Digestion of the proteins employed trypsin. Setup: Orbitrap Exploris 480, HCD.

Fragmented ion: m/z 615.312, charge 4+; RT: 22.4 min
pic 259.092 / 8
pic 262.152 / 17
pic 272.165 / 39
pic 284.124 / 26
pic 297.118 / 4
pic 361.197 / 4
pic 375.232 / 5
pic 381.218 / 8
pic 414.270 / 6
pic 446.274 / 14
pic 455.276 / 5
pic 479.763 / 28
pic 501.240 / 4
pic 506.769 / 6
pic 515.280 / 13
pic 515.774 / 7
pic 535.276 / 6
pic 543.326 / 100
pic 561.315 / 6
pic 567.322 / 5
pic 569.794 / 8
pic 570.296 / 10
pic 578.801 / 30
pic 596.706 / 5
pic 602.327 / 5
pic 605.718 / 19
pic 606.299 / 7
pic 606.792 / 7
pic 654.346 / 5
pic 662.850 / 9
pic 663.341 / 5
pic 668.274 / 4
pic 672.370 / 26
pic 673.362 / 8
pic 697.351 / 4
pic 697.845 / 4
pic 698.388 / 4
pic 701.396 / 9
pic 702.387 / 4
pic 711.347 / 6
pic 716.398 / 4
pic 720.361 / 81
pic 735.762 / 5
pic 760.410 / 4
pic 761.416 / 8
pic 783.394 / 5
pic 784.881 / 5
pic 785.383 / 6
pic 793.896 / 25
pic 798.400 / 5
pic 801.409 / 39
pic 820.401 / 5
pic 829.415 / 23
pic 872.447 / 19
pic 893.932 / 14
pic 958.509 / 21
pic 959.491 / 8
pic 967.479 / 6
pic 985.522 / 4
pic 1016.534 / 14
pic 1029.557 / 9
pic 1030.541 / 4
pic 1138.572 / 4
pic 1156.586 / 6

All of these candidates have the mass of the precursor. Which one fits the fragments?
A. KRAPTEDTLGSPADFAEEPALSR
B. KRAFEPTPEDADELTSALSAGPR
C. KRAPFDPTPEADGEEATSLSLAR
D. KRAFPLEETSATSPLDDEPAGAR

A. Count the b and y ions that match: 18 for A, 0 for B, 3 for C and 1 for D.

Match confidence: firm
Marked peaks: 543.326 [y5+], 720.361 [b14++], 801.409 [y7+], 272.165 [y5++], 578.801 [b11++], 284.124 [internal PAD], 672.370 [y6+], 793.896 [b15++], 829.415 [b16++], 872.447 [y8+], 262.152 [y2+], 893.932 [b17++], 446.274 [y4+], 570.296 [b11-NH3++], 662.850 [b13++], 569.794 [b11-H2O++], 259.092 [internal EE], 711.347 [b14-H2O++], 535.276 [b10++], 1156.586 [b11+], 785.383 [b15-NH3++], 506.769 [b9++], 375.232 [y3+], 783.394 [y7-H2O+], 654.346 [y6-H2O+], 798.400 [b7+], 820.401 [b16-H2O++], 784.881 [b15-H2O++], 1138.572 [b11-H2O+]